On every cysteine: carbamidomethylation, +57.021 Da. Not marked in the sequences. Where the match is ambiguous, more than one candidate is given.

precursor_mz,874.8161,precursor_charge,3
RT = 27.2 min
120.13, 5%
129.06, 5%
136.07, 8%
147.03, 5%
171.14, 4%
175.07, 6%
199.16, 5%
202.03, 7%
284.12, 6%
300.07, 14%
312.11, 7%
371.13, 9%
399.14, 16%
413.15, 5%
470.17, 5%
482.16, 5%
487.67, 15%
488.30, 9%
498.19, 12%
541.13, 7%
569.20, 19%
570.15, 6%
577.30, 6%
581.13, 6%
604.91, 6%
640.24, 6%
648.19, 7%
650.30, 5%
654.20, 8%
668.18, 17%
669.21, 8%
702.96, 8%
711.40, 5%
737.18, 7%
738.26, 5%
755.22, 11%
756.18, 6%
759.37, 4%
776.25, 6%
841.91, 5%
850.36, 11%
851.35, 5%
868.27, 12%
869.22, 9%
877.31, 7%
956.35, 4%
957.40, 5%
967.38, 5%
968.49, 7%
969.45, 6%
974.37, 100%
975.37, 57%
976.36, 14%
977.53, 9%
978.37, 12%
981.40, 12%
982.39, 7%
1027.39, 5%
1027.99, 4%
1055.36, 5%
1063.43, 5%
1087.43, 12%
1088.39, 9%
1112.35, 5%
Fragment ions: y9+ at 974.37, y9+ 13C at 975.37, b6+ at 569.20, b7+ at 668.18, b4+ at 399.14, y9++ at 487.67, b3+ at 300.07, y10+ at 1087.43, y18++ at 978.37, b5+ at 498.19, y3-H2O+ or a4+ at 371.13, y10+ 13C at 1088.39, b7+ 13C at 669.21, y8+ at 877.31, y6+ at 648.19, b6+ 13C at 570.15, y7+ at 776.25, y1+ at 175.07, y5+ at 577.30, b12++ at 604.91, b7-H2O+ at 650.30, y19++ at 1027.39, y9-NH3+ at 957.40, y9-H2O+ at 956.35
Match: SPDVVAVPADKELTIIPTQATSTIR (0.99)
Modified residues: none
Monoisotopic mass: 2621.4276 Da
Mass error: -0.4 ppm
Share of listed intensity explained: 57%
Bonds covered: 13 of 24
Protein's organism: Drosophila melanogaster
Neutral mass: 2621.426 Da

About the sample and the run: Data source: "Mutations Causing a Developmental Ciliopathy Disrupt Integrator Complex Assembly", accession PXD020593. Species in the dataset: Drosophila melanogaster and Homo sapiens. Sample details: strain: S2. Peptides were generated by digestion with trypsin. MS/MS acquired on Orbitrap Fusion. Fragments were measured at unit resolution, so match them within 0.5 m/z.